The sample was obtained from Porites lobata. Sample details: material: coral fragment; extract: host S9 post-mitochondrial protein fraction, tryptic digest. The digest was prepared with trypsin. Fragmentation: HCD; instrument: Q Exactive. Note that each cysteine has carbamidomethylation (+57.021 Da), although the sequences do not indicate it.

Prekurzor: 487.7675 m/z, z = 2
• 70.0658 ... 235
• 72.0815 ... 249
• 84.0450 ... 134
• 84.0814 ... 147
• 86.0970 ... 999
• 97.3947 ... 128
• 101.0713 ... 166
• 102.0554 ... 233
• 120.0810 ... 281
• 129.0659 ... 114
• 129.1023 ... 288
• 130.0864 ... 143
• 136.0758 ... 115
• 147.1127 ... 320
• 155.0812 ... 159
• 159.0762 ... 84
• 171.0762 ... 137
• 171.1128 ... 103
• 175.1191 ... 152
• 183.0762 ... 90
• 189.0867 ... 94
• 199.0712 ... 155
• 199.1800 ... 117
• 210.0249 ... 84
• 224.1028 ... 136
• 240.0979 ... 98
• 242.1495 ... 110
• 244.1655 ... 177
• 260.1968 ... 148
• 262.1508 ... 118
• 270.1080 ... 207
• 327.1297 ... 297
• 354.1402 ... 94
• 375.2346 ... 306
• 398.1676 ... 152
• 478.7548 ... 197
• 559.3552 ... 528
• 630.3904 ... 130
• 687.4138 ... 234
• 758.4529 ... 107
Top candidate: ESAGAAIISR
Chance of being right: 99%
PTMs: none; Elemental formula: C40H71N13O15; Matched intensity: 54%; Backbone bonds with an ion: 7 of 9; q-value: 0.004; Protein's organism: Porites lobata; Observed mass: 973.520 Da; Residues the ladder does not order: E1-S2, A6-I7
Annotation:
84.05: imm. E-18
86.10: imm. L/I
101.07: int. AG-28
102.06: a1
129.07: int. AG
159.08: int. SA
175.12: y1
189.09: a2
199.07: b2-18
262.15: y2
270.11: b3-18
327.13: b4-18
375.23: y3
398.17: b5-18
559.36: y5
630.39: y6
687.41: y7
758.45: y8